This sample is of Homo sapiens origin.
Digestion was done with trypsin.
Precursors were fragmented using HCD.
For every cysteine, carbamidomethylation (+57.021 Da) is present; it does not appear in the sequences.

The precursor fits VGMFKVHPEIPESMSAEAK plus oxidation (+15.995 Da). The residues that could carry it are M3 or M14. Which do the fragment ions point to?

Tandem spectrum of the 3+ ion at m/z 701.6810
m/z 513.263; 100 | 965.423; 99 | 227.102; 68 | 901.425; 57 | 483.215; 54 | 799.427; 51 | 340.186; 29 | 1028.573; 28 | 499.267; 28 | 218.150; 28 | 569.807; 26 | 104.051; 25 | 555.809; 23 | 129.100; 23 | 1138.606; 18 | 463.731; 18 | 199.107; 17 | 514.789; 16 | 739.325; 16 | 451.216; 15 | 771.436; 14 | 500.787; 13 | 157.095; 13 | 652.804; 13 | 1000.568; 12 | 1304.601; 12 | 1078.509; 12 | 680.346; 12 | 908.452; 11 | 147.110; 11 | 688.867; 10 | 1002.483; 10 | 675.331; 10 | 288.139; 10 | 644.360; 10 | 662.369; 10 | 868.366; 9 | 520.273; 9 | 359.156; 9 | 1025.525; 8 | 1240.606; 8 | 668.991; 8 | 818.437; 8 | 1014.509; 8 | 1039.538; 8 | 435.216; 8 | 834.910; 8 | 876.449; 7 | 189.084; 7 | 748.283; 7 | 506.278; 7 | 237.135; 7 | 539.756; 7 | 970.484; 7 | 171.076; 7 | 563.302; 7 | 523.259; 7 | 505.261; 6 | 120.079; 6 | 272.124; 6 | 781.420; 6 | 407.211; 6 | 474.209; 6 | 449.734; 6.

The site of modification is M14; the peptide is VGMFKVHPEIPESM[Oxidation]SAEAK. For y9++ at 483.215, b9++ at 513.263 and y9 at 965.423, M14 gives a match and placement on M3 gives none.

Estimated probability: 99%
Peak assignments:
147.110: y1
218.150: y2
505.261: y5
739.325: y7
868.366: y8
965.423: y9
483.215: y9++
1078.509: y10
539.756: y10++
1304.601: y12
652.804: y12++
834.910: y15++
908.452: y16++
1002.483: y18++
157.095: b2
288.139: b3
563.302: b5
662.369: b6
799.427: b7
1025.525: b9
513.263: b9++
1138.606: b10
569.807: b10++
675.331: y7-CH4SO
901.425: y9-CH4SO
451.216: y9-CH4SO++
474.209: y9-H2O++
1014.509: y10-CH4SO
1240.606: y12-CH4SO
876.449: y16-CH4SO++
970.484: y18-CH4SO++
644.360: b6-H2O
781.420: b7-H2O
129.100: a2
771.436: a7
680.346: precursor-CH4SO+++
199.107: PE-CO internal
227.102: PE internal
237.135: VH internal
272.124: AEA internal
340.186: PEI internal
359.156: SAEA internal
407.211: MFK internal
506.278: MFKV internal
104.051: immonium M
120.079: immonium F